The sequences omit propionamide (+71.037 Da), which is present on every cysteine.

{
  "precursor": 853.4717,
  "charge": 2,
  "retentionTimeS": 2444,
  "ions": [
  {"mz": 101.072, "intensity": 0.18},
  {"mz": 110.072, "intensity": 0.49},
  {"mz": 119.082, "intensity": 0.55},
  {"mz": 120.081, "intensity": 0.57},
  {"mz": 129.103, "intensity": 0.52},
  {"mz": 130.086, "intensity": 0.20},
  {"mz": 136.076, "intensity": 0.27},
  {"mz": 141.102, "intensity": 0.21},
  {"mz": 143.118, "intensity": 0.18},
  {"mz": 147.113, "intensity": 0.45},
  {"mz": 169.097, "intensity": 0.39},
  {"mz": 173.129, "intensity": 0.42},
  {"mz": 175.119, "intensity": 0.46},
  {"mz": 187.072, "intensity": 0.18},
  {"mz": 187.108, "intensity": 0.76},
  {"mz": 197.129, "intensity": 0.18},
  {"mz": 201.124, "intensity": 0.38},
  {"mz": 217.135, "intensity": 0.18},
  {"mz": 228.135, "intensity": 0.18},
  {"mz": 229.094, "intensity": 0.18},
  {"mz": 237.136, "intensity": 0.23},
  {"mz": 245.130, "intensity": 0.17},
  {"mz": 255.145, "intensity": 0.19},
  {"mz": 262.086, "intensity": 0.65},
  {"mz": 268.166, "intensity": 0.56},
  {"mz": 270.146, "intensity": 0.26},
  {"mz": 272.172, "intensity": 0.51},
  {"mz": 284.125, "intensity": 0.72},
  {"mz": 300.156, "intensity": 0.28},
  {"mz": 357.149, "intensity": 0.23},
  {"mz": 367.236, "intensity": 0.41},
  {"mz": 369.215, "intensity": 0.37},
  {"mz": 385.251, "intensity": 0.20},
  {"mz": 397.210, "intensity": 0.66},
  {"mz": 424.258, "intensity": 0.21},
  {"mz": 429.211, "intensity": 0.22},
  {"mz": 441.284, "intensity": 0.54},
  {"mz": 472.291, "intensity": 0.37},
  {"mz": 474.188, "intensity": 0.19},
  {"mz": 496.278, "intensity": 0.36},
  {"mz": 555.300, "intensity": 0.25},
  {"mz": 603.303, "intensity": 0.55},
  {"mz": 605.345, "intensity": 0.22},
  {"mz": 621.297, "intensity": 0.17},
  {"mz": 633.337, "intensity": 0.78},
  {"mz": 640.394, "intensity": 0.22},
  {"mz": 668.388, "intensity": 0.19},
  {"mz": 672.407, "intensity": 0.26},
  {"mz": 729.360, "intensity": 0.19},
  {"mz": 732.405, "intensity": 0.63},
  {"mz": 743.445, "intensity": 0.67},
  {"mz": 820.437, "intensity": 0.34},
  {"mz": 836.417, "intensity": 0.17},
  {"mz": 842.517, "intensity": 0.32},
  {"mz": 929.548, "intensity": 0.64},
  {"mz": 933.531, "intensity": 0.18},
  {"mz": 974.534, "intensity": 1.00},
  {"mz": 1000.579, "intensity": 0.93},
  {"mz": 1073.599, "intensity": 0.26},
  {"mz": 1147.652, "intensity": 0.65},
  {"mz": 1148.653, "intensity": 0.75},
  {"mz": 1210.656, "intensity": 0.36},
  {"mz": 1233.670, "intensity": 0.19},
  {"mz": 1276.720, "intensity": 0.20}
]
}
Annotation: 147.113 -> y1, 974.534 -> y9, 1073.599 -> y10, 1210.656 -> y11, 169.097 -> b2, 284.125 -> b3, 397.210 -> b4, 496.278 -> b5, 633.337 -> b6, 732.405 -> b7, 603.303 -> b11^2+, 129.103 -> y1-18, 130.086 -> y1-17, 141.102 -> a2, 369.215 -> a4, 605.345 -> a6, 300.156 -> internal ADI, 110.072 -> imm. H, 120.081 -> imm. F
Possible identities:
1. PADIVHVPFNDLAAVK, secure, 99%
PTMs: none; Molecular formula: C79H124N20O22; Theoretical neutral mass: 1704.9199 Da; Bonds covered: 8 of 15; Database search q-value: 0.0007; Measured neutral mass: 1704.929 Da; Order not shown by the fragments: P1-A2, P8-D11, L12-V15

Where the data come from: Protease used: trypsin. Acquisition was done on Q Exactive.